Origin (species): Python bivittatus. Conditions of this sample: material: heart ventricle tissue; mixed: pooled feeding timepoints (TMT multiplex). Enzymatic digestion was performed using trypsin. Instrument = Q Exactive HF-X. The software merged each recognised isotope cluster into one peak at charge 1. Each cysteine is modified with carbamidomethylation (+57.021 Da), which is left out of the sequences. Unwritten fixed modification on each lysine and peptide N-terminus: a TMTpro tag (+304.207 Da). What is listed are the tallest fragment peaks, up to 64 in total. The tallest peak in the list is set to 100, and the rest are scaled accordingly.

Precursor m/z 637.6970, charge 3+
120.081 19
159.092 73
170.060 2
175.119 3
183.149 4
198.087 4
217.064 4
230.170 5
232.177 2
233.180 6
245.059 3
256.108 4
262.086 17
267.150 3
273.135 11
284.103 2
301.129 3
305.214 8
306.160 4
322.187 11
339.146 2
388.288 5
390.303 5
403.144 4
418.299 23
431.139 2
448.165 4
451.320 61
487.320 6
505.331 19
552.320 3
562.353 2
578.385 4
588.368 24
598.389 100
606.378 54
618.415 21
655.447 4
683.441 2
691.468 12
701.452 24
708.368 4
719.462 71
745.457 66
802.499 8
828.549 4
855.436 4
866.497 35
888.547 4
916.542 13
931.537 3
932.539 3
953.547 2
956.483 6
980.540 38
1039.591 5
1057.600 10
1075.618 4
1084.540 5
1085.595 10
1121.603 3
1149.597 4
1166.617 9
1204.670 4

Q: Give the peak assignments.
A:
m/z 598.389: y2
m/z 159.092: Imm-W
m/z 719.462: b4
m/z 745.457: y3
m/z 451.320: y1
m/z 606.378: b3
m/z 980.540: b6
m/z 866.497: b5
m/z 701.452: b4-H2O
m/z 588.368: b3-H2O
m/z 418.299: b1
m/z 120.081: Imm-F
m/z 505.331: b2
m/z 262.086: int(M[Oxidation]N)
m/z 916.542: b6-CH4SO
m/z 691.468: a4
m/z 273.135: int(NW-CO)
m/z 1166.617: b7
m/z 802.499: b5-CH4SO
m/z 305.214: cleaved tag
m/z 487.320: b2-H2O
m/z 390.303: a1
m/z 578.385: a3
m/z 1149.597: b7-NH3
m/z 448.165: int(M[Oxidation]NW)
m/z 301.129: int(NW)
m/z 932.539: y4 iso1
m/z 931.537: y4

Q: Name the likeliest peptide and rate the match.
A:
#1 LSTIM[Oxidation]NWFFK 0.99

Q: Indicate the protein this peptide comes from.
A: ATP synthase subunit a (U3NE46), residues 42 to 51; it is shared, with other genes numbering 1.